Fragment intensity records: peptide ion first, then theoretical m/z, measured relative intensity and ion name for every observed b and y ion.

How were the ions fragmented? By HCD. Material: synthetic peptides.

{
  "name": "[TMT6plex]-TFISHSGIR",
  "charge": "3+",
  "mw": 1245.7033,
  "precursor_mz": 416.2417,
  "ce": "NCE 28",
  "peaks": [[175.119,10,"y1"],[285.161,34,"y5++"],[288.203,2,"y2"],[328.677,17,"y6++"],[331.218,12,"b1"],[345.224,25,"y3"],[408.234,13,"b5++"],[432.257,100,"y4"],[451.750,7,"b6++"],[458.754,3,"y8++"],[478.286,67,"b2"],[480.261,4,"b7++"],[536.803,3,"b8++"],[569.315,29,"y5"],[591.370,40,"b3"],[656.347,26,"y6"],[678.402,52,"b4"],[769.432,2,"y7"]]
}

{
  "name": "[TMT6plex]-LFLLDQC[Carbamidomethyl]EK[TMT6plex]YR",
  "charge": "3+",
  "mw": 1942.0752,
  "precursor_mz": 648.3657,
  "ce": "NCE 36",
  "peaks": [[175.119,22,"y1"],[338.182,4,"y2"],[343.254,29,"b1"],[348.224,13,"y3++"],[412.745,3,"y4++"],[490.323,26,"b2"],[492.760,3,"y5++"],[556.790,100,"y6++"],[603.407,35,"b3"],[614.303,6,"y7++"],[670.845,6,"y8++"],[695.440,3,"y3"],[716.491,16,"b4"],[727.387,9,"y9++"],[800.921,27,"y10++"],[803.457,8,"b9++"],[824.483,2,"y4"],[831.518,58,"b5"],[884.989,12,"b10++"],[984.513,3,"y5"],[1112.572,5,"y6"],[1119.607,1,"b7"],[1227.599,6,"y7"],[1248.650,3,"b8"],[1340.683,5,"y8"],[1453.767,2,"y9"]]
}

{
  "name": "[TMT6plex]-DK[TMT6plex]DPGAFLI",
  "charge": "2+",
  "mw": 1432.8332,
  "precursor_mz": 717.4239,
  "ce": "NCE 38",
  "peaks": [[245.186,8,"y2"],[345.197,14,"b1"],[457.771,4,"b4++"],[486.282,35,"b5++"],[521.800,100,"b6++"],[595.335,98,"b7++"],[617.366,6,"y6"],[651.877,27,"b8++"],[702.455,2,"b2"],[817.482,24,"b3"],[971.556,4,"b5"],[1042.593,8,"b6"],[1189.662,4,"b7"]]
}

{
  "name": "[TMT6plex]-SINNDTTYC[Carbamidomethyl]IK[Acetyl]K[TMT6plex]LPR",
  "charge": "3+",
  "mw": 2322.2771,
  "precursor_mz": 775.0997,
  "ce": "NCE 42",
  "peaks": [[175.119,36,"y1"],[272.172,61,"y2"],[317.202,100,"b1"],[371.760,3,"y4++"],[385.256,22,"y3"],[430.286,40,"b2"],[456.813,5,"y5++"],[513.355,5,"y6++"],[544.329,41,"b3"],[593.371,5,"y7++"],[658.372,16,"b4"],[674.902,4,"y8++"],[742.514,11,"y4"],[773.399,47,"b5"],[775.950,10,"y10++"],[833.463,1,"y11++"],[874.447,10,"b6"],[890.485,2,"y12++"],[912.619,12,"y5"],[947.506,7,"y13++"],[970.022,2,"b12++"],[975.494,12,"b7"],[1025.703,6,"y6"],[1138.558,4,"b8"],[1185.734,11,"y7"],[1298.588,4,"b9"],[1348.797,7,"y8"],[1411.672,2,"b10"],[1449.845,3,"y9"],[1550.893,2,"y10"]]
}

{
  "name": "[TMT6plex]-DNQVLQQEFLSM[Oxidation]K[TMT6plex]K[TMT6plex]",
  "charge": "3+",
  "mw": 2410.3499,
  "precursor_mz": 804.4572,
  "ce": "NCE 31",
  "peaks": [[345.197,30,"b1"],[367.270,10,"y2++"],[376.276,27,"y1"],[440.788,7,"y3++"],[459.240,10,"b2"],[484.304,17,"y4++"],[540.846,10,"y5++"],[587.299,33,"b3"],[614.380,20,"y6++"],[678.902,7,"y7++"],[686.367,57,"b4"],[733.534,10,"y2"],[742.931,10,"y8++"],[799.451,100,"b5"],[806.960,10,"y9++"],[863.502,17,"y10++"],[880.569,7,"y3"],[913.036,10,"y11++"],[927.510,30,"b6"],[967.601,20,"y4"],[1018.548,10,"b13++"],[1034.087,10,"y13++"],[1055.568,10,"b7"],[1080.685,7,"y5"],[1184.611,20,"b8"],[1227.754,7,"y6"],[1331.679,10,"b9"],[1444.763,7,"b10"]]
}

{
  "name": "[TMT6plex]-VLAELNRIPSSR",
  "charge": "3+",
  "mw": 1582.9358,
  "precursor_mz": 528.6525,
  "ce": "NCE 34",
  "peaks": [[175.119,44,"y1"],[223.622,11,"y4++"],[262.151,5,"y2"],[280.164,3,"y5++"],[329.239,24,"b1"],[349.183,7,"y3"],[358.214,5,"y6++"],[442.323,29,"b2"],[446.236,100,"y4"],[471.778,82,"y8++"],[513.319,56,"b7++"],[559.320,41,"y5"],[569.861,21,"b8++"],[571.817,6,"y10++"],[628.359,28,"y11++"],[642.402,85,"b4"],[661.903,11,"b10++"],[705.419,23,"b11++"],[715.421,84,"y6"],[755.486,15,"b5"],[869.529,4,"b6"]]
}